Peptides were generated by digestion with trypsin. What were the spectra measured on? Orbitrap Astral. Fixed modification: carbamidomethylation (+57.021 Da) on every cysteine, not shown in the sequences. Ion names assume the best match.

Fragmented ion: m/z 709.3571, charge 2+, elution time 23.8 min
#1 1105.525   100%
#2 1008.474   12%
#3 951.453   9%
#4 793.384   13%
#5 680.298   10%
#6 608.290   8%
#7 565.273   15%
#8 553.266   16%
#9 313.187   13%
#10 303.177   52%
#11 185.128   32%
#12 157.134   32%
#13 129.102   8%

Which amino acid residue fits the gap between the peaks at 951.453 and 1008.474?
The gap equals 57.021 and corresponds to glycine (G), which has a residue mass of 57.021.

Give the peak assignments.
* 303.177 = y2
* 565.273 = y4
* 680.298 = y5
* 793.384 = y6
* 951.453 = y8
* 1008.474 = y9
* 1105.525 = y10
* 553.266 = y10 2+
* 185.128 = b2
* 313.187 = b3
* 608.290 = y11-H2O 2+
* 157.134 = a2

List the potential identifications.
#1 ALQPGSALDFDQR [99%]

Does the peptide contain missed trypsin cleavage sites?
None present.